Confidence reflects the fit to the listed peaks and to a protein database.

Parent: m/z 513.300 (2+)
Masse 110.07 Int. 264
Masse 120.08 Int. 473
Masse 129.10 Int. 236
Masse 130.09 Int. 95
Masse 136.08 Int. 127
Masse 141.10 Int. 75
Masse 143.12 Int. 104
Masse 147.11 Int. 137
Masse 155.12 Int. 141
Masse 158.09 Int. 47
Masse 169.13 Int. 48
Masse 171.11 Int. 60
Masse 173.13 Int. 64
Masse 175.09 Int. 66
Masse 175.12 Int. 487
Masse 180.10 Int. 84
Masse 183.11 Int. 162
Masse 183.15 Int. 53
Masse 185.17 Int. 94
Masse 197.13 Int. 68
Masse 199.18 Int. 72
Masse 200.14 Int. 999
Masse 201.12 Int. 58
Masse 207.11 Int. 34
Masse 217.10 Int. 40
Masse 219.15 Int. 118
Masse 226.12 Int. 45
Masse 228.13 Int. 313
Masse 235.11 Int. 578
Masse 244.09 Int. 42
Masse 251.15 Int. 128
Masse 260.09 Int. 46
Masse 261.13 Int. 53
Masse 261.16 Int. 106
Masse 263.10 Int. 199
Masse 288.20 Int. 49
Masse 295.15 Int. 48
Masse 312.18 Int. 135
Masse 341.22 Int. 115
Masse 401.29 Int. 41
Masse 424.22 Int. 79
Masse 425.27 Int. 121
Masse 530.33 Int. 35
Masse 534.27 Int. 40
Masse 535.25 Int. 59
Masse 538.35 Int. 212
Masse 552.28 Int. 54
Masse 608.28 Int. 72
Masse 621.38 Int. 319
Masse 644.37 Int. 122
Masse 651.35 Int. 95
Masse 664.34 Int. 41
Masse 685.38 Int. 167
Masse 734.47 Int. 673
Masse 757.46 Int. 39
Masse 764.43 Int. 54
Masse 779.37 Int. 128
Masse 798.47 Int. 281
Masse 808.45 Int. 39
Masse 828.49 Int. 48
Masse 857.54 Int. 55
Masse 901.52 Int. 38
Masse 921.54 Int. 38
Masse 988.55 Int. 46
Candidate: NILM[Oxidation]LIHR
P(correct): 0.99
Other possibilities: none close
Molecular formula: C45H80N14O11S
Theoretical neutral mass: 1024.5852 Da
Intensity explained: 47%
Neutral mass: 1024.585 Da
Identified fragments: H immonium at 110.07, y1-NH3 at 158.09, y1 at 175.12, a2 at 200.14, b2 at 228.13, y2-NH3 at 295.15, y2 at 312.18, b3 at 341.22, y3 at 425.27, y4 at 538.35, y5-CH4SO at 621.38, y5 at 685.38, y6-CH4SO at 734.47, y6 at 798.47

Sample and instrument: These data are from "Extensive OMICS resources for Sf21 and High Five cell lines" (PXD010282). The study covers Spodoptera frugiperda and Trichoplusia ni. The sample: strain: Sf21; material: cells; extract: tryptic peptides, high pH reversed-phase prefractionated; method: MaxQuant Andromeda peak list, HCD FTMS. Proteins were digested with trypsin. Multiply charged fragments may be listed at their singly charged m/z, since the data were charge-deconvoluted.